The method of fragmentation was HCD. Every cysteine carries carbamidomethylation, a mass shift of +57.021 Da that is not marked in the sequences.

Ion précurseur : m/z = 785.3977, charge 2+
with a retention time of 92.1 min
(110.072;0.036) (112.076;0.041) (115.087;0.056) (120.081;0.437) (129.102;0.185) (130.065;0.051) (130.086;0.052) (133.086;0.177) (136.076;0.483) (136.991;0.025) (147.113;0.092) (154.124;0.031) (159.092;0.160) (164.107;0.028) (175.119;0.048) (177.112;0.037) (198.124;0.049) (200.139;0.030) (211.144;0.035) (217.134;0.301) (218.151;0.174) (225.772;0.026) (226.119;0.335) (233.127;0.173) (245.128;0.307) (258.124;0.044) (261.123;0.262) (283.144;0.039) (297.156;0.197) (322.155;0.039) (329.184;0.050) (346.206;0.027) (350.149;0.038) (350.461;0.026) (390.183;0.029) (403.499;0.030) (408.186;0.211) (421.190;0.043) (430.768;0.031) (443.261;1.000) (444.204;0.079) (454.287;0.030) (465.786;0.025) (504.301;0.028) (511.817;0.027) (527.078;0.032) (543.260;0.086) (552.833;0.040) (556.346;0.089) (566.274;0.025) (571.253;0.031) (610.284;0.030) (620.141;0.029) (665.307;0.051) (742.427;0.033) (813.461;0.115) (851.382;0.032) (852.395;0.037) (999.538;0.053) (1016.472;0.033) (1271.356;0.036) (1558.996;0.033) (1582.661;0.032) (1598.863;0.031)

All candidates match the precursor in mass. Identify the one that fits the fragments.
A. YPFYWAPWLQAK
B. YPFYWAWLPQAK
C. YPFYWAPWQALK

(B)
Matches among the b and y ions: 9 for A, 11 for B and 7 for C.

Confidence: 99%
Assigned peaks: immonium F at 120.081, y1-H2O at 129.102, y1-NH3 at 130.086, immonium Y at 136.076, y1 at 147.113, immonium W at 159.092, internal-PQ-CO at 198.124, y2-H2O at 200.139, internal-LP at 211.144, internal-PF-CO at 217.134, y2 at 218.151, internal-PQ at 226.119, a2 at 233.127, internal-PF at 245.128, internal-WA at 258.124, b2 at 261.123, internal-PQA at 297.156, internal-YW-CO at 322.155, y3-NH3 at 329.184, y3 at 346.206, internal-YW at 350.149, b3-H2O at 390.183, b3 at 408.186, y4 at 443.261, internal-WAW at 444.204, a4 at 543.260, y5 at 556.346, b4 at 571.253, internal-PFYWA at 665.307, y6 at 742.427, y7 at 813.461, internal-PFYWAW at 851.382, y8 at 999.538